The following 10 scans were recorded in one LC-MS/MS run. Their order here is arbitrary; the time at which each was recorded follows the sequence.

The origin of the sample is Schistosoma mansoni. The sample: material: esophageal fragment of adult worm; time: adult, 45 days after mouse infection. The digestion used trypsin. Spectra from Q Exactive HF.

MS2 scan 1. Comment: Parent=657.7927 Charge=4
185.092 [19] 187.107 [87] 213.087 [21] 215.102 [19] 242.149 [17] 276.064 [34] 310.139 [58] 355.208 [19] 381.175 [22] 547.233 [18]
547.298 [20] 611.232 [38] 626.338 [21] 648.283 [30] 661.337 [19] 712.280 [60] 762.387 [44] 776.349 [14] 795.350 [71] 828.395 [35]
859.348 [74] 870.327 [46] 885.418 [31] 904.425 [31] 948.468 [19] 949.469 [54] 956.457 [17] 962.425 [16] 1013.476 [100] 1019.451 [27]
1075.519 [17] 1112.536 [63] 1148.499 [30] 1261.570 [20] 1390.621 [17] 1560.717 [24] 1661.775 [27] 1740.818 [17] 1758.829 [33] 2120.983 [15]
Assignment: DVC[Carbamidomethyl]DPPDAPTGLEIEDYDRDHAK (high, 99%)
Peak assignments: y3 +HAK 355.208, y5 +RD 626.338, y7 +YD 904.425, y8 +D 1019.451, y9 +E 1148.499, y10 +I 1261.570, y11 +E 1390.621, y13 +GL 1560.717, y14 +T 1661.775, y15 +P 1758.829, b2 +DV 215.102, b8 870.327, y15-H2O 1740.818, y19-H2O 2120.983, a2 187.107, int(DPP) 310.139, int(PPDA) 381.175
Another precursor seems to contribute: ANATHYGLGAGVFTSDM[Oxidation]DK (3+), giving y5 611.232, y6 712.280, b8 828.395, y7 859.348, b9 885.418, b10 956.457, b11 1013.476
Elution time: 48.7 minutes

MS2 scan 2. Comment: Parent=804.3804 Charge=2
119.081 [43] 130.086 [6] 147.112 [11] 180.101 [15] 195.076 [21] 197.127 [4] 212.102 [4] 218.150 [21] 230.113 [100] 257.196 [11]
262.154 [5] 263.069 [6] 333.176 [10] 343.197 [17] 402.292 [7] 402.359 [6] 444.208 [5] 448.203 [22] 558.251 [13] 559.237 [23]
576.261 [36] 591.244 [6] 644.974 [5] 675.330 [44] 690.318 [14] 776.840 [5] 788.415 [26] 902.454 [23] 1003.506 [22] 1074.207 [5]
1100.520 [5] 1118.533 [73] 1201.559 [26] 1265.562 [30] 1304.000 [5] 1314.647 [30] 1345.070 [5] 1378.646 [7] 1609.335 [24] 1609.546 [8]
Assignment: TQIM[Oxidation]DTNLVQDDAK (high, 99%)
Peak assignments: y1 +K 147.112, y2 +A 218.150, y3 +D 333.176, y4 +D 448.203, y5 +Q 576.261, y6 +V 675.330, y7 +L 788.415, y8 +N 902.454, y9 +T 1003.506, y10 +D 1118.533, y11 +M[Oxidation] 1265.562, y12 +I 1378.646, b2 +TQ 230.113, b3 +I 343.197, y1-NH3 130.086, y5-H2O 558.251, y5-NH3 559.237, y10-H2O 1100.520, y12-CH4SO 1314.647, b2-H2O 212.102, int(M[Oxidation]D) 263.069, int(DTNL) 444.208
Elution time: 37.4 minutes

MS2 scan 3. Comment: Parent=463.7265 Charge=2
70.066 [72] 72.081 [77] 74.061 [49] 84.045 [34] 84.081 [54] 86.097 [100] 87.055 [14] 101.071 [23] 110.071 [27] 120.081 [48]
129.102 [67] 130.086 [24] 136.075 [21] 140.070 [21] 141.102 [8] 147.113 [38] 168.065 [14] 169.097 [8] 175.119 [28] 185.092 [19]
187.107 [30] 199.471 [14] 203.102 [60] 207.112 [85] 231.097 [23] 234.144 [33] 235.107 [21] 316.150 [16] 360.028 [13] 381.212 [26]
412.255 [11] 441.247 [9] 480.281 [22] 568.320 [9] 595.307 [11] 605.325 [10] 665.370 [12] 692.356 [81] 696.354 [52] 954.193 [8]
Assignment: TETDVFSK (high, 99%)
Peak assignments: y1 +K 147.113, y2 +S 234.144, y3 +F 381.212, y4 +V 480.281, y5 +D 595.307, y6 +T 696.354, b2 +TE 231.097, y1-H2O 129.102, y1-NH3 130.086, a1 74.061, a2 203.102, int(TDV) 316.150, imm. V 72.081, imm. E-H2O 84.045, imm. K-NH3 84.081, imm. F 120.081
Elution time: 30.3 minutes

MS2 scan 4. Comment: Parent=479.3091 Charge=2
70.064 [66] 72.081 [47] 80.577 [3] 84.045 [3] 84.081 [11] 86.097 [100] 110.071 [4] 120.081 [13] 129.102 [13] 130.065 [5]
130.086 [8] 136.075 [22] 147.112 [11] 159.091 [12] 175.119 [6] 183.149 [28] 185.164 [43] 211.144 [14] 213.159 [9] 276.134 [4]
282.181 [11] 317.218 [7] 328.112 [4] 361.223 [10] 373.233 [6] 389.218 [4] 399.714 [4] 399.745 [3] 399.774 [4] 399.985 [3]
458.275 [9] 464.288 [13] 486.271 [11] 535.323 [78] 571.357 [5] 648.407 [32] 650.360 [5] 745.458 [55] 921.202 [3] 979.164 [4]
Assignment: LVPIAFGIK (high, 99%)
Peak assignments: y1 +K 147.112, y3 +GI 317.218, y4 +F 464.288, y5 +A 535.323, y6 +I 648.407, y7 +P 745.458, y7 2+ 373.233, b2 +LV 213.159, y1-H2O 129.102, y1-NH3 130.086, a2 185.164, int(PI-CO) 183.149, int(PI) 211.144, int(AFG) 276.134, int(PIA) 282.181, int(IAFG) 389.218, int(PIAFG) 486.271, imm. P 70.064, imm. V 72.081, imm. K-NH3 84.081, imm. L/I 86.097, imm. F 120.081
Elution time: 58.6 minutes

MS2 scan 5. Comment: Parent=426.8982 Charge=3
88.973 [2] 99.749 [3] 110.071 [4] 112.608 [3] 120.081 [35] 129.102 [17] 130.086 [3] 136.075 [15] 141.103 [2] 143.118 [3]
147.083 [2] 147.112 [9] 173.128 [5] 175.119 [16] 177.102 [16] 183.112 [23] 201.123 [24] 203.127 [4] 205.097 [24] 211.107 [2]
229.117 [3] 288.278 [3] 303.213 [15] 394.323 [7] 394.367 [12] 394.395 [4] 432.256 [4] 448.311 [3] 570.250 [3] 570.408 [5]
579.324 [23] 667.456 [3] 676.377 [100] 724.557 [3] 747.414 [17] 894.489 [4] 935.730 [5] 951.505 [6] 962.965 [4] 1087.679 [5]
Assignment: EVVGFAPFEKR (high, 99%)
Peak assignments: y1 +R 175.119, y2 +K 303.213, y3 +E 432.256, y4 +F 579.324, y5 +P 676.377, y6 +A 747.414, y7 +F 894.489, y8 +G 951.505, b2 +EV 229.117, b2-H2O 211.107, a2 201.123, int(GF-CO) 177.102, int(GF) 205.097, imm. F 120.081
Elution time: 46.9 minutes

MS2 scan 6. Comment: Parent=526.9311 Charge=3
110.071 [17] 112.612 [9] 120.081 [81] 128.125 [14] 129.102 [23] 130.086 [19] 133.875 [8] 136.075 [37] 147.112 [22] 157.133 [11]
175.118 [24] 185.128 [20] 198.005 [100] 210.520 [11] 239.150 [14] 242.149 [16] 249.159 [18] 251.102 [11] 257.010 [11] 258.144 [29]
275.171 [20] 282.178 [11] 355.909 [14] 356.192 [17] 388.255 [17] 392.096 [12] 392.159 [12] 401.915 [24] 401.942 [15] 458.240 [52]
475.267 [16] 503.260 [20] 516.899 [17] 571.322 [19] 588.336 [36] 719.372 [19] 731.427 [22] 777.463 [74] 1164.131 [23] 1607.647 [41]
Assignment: LAGNFLEDMEAIQK (high, 99%)
Peak assignments: y1 +K 147.112, y2 +Q 275.171, y3 +I 388.255, y5 +EA 588.336, y6 +M 719.372, b2 +LA 185.128, b3 +G 242.149, b4 +N 356.192, b5 +F 503.260, y1-H2O 129.102, y1-NH3 130.086, y2-NH3 258.144, a2 157.133, a5 475.267, imm. F 120.081
Elution time: 69.3 minutes

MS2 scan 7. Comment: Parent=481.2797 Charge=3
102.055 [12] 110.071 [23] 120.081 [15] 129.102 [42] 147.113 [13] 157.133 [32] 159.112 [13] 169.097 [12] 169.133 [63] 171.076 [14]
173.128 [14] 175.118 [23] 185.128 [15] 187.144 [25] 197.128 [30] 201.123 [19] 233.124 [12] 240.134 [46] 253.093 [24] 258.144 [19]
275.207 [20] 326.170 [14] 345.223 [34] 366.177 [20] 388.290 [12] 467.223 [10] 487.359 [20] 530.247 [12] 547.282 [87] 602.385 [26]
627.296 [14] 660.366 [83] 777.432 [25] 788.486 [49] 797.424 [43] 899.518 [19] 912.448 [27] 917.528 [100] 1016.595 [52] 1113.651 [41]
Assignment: GSLAPVESVDVIKK (high, 99%)
Peak assignments: y1 +K 147.113, y2 +K 275.207, y3 +I 388.290, y4 +V 487.359, y5 +D 602.385, y7 +SV 788.486, y8 +E 917.528, y9 +V 1016.595, y10 +P 1113.651, b3 +GSL 258.144, y1-H2O 129.102, y8-H2O 899.518, b3-H2O 240.134, int(PVE) 326.170, int(PVESVD) 627.296, imm. E 102.055
Another precursor seems to contribute: ESVTLDHISDVAR (3+), giving y1 175.118, y3 345.223, y5 547.282, y6 660.366, y7 797.424, y8 912.448
Elution time: 42.1 minutes

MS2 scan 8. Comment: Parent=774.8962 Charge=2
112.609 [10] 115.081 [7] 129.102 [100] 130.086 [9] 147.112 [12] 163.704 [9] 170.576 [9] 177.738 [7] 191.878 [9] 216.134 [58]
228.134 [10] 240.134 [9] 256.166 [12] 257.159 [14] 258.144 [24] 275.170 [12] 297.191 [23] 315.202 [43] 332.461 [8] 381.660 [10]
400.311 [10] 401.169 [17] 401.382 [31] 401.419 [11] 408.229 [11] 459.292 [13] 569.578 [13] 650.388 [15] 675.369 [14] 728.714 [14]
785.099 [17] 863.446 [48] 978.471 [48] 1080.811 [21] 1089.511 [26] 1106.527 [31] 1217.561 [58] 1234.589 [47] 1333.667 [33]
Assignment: SKVQQDSTTDALQK (high, 99%)
Peak assignments: y1 +K 147.112, y2 +Q 275.170, y4 +AL 459.292, y6 +TD 675.369, y8 +ST 863.446, y9 +D 978.471, y10 +Q 1106.527, y11 +Q 1234.589, y12 +V 1333.667, b2 +SK 216.134, b3 +V 315.202, y1-H2O 129.102, y1-NH3 130.086, y2-H2O 257.159, y2-NH3 258.144, y10-NH3 1089.511, y11-NH3 1217.561, b3-H2O 297.191, int(VQ) 228.134
Elution time: 21.8 minutes

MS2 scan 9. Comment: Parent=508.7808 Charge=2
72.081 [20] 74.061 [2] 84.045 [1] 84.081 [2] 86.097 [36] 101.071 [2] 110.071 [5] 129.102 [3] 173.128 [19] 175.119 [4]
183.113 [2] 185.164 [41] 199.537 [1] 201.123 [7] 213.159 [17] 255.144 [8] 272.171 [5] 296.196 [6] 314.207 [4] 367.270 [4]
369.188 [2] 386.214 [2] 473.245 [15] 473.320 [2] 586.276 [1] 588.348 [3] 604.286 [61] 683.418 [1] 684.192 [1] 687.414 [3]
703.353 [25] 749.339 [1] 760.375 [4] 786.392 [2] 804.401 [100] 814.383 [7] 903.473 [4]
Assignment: LVTVMSNPR (high, 99%)
Peak assignments: y1 +R 175.119, y2 +P 272.171, y3 +N 386.214, y4 +S 473.245, y5 +M 604.286, y6 +V 703.353, y7 +T 804.401, y8 +V 903.473, b2 +LV 213.159, b3 +T 314.207, y2-NH3 255.144, y3-NH3 369.188, y5-H2O 586.276, y7-H2O 786.392, b3-H2O 296.196, a2 185.164, int(VT-CO) 173.128, int(VT-H2O) 183.113, int(VT) 201.123, imm. V 72.081, imm. T 74.061, imm. L/I 86.097
Elution time: 34.0 minutes

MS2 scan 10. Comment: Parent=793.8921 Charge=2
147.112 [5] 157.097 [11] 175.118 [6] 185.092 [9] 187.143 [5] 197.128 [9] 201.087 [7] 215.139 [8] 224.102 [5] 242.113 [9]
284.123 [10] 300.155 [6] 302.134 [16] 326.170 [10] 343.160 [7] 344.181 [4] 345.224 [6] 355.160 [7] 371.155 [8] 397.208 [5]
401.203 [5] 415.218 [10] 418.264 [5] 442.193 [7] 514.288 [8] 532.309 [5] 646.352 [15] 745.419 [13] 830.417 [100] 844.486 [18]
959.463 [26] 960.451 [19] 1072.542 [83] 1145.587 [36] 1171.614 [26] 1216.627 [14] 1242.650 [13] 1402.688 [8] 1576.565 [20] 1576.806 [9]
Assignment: SPGEAWDVVNNTGLK (high, 99%)
Peak assignments: y1 +K 147.112, y4 +TGL 418.264, y5 +N 532.309, y6 +N 646.352, y7 +V 745.419, y8 +V 844.486, y10 +WD 1145.587, y11 +A 1216.627, y13 +GE 1402.688, b2 +SP 185.092, b3 +G 242.113, b4 +E 371.155, b5 +A 442.193, b3-H2O 224.102, a2 157.097, a4 343.160, int(PGE) 284.123, int(PGEA) 355.160
Another precursor seems to contribute: LTEAVIEPMAGEGLR (2+), giving y1 175.118, b2 215.139, b3 344.181, y3 345.224, b4 415.218, b5 514.288, y8 830.417, y9 959.463, y10 1072.542, y11 1171.614, y12 1242.650
Elution time: 55.0 minutes